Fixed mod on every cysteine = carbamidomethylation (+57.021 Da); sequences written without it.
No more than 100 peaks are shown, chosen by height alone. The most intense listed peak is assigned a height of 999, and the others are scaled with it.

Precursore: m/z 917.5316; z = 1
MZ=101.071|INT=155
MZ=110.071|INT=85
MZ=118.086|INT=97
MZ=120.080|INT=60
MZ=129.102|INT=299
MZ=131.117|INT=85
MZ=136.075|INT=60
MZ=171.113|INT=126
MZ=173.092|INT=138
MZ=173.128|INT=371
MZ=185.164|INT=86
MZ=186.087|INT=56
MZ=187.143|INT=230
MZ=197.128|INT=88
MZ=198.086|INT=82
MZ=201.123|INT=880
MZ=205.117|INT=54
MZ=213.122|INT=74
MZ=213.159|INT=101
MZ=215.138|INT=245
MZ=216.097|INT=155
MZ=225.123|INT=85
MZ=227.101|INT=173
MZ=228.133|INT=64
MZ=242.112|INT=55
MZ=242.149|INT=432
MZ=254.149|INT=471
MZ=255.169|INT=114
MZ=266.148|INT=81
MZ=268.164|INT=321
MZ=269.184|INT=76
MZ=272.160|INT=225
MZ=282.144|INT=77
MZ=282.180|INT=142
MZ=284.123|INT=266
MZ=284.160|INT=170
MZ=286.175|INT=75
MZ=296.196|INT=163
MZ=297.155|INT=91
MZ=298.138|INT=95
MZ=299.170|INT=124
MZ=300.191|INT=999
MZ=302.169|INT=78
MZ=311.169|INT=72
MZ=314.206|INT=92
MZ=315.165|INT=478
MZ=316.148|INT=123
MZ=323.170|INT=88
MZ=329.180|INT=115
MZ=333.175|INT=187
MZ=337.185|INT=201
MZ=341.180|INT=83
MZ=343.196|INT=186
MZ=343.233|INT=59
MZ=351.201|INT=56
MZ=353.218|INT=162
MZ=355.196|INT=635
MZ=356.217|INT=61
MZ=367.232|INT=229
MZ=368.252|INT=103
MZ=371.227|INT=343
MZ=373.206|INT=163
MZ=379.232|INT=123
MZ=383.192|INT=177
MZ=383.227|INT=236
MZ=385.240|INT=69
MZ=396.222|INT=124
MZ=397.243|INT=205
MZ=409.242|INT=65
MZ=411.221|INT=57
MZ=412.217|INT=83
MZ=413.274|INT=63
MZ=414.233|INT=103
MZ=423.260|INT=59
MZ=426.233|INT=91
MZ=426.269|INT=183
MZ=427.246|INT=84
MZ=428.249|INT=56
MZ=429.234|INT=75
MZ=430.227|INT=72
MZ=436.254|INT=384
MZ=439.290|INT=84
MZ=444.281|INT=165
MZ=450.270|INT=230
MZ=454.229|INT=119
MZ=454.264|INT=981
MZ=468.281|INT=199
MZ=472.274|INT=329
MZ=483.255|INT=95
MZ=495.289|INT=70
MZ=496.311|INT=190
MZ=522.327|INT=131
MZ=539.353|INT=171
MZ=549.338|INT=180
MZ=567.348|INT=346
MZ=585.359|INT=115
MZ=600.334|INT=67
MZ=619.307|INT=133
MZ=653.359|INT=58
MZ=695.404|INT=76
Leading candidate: SLVATLQSV, near certain, 99%
PTMs: none; Molecular formula: C40H72N10O14; Precursor mass error: +1.5 ppm; Intensity explained: 44%; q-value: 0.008; Neutral mass: 916.524 Da
Interpreted peaks:
101.071  imm(Q)
118.086  y1
173.128  a2
201.123  b2
205.117  y2
254.149  int. VAT-18
268.164  int. ATL-18
272.160  int. VAT
286.175  int. ATL
300.191  b3
311.169  int. LQS-18
315.165  y3-18
329.180  int. LQS
333.175  y3
343.196  int. TLQ
343.233  a4
353.218  b4-18
371.227  b4
385.240  int. LVAT
414.233  int. ATLQ
428.249  y4-18
429.234  y4-17
430.227  int. TLQS
444.281  a5
454.264  b5-18
472.274  b5
567.348  b6-18
585.359  b6
600.334  y6-18
695.404  b7-18

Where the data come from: Experimental condition: organism: Homo sapiens infected with Mycobacterium bovis BCG; strain: THP-1; material: macrophage-like cells (PMA-differentiated); treatment: infection with BCG-GFP; extract: HLA class I-bound peptides (W6/32 immunoprecipitation); fraction: pooled even HPLC fractions. The peptides went into the measurement without being digested by a protease. Spectrometer: Orbitrap Fusion Lumos.